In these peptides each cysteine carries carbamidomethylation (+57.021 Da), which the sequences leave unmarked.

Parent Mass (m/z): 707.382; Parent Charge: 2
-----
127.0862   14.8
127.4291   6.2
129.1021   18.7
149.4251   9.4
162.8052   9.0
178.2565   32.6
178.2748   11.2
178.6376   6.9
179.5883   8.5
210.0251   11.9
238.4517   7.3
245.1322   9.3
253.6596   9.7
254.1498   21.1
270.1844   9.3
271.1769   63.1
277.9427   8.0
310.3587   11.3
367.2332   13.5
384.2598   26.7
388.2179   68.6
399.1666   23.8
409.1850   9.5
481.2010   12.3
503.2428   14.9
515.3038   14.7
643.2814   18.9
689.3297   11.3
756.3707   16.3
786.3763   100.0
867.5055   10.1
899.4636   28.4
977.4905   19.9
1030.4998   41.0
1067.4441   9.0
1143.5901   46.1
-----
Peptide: VK[Carbamyl]IMLPWDPSGK (prob. 0.85)
Calculated monoisotopic mass: 1412.7486 Da
Intensity explained: 67%
Bonds covered: 7 of 11
Source protein: Small ribosomal subunit protein uS3 (Rps3, P62908)
Protein's organism: Mus musculus
Observed mass: 1412.749 Da
Marked peaks:
| m/z | ion |
|---|---|
| 388.22 | y4 |
| 503.24 | y5 |
| 689.33 | y6 |
| 786.38 | y7 |
| 899.46 | y8 |
| 1030.50 | y9 |
| 1143.59 | y10 |
| 271.18 | b2 |
| 384.26 | b3 |
| 515.30 | b4 |
| 129.10 | y1-H2O |
| 254.15 | b2-NH3 |
| 367.23 | b3-NH3 |
| 245.13 | int(IM) |
| 399.17 | int(PWD) |

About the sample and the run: The sample was obtained from Mus musculus. Sample details: material: liver; time: adult; extract: 80S ribosome (monosome) proteins. The digesting enzyme was trypsin. Measured on Orbitrap Fusion Lumos (HCD).